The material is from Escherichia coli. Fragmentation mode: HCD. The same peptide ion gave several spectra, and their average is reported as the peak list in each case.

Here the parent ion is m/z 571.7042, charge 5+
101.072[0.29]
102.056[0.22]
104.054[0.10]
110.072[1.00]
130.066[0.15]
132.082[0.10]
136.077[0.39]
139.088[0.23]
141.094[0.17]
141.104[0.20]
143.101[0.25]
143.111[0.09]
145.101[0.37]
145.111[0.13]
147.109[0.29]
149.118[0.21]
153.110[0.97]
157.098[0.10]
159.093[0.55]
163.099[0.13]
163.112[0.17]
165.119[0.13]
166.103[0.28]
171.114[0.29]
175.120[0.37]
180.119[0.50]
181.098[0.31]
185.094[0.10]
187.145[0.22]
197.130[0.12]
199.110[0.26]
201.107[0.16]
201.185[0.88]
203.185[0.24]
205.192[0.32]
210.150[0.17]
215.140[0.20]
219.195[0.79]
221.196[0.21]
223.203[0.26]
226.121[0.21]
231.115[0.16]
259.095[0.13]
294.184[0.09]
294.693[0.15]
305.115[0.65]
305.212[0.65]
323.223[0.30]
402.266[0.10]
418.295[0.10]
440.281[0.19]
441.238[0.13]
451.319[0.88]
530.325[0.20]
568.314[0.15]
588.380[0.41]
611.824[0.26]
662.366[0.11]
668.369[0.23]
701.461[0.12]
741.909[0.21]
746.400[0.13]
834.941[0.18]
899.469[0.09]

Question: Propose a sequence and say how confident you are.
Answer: (+304.21)-PQTDPTLEWFLSHC(+57.02)HIHK(+304.21) [firm]

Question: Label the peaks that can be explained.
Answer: 101.072 = imm Q, 102.056 = imm E, 110.072 = imm H, 159.093 = imm W, 294.693 = y2(2+), 305.212 = intact tag, 402.266 = b1, 441.238 = internal-PTLE, 451.319 = y1, 530.325 = b2, 568.314 = y6(2+), 588.380 = y2, 611.824 = y7(2+), 668.369 = y8(2+), 701.461 = y3, 741.909 = y9(2+), 746.400 = b4, 834.941 = y10(2+), 899.469 = y11(2+)

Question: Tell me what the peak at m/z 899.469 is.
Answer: The signal at m/z 899.469 corresponds to y11(2+), namely the last 11 residues (EWFLSHCHIHK), charge 2+.

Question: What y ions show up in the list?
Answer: y1, y2, y3, y6, y7, y8, y9, y10 and y11.

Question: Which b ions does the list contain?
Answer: b1, b2 and b4.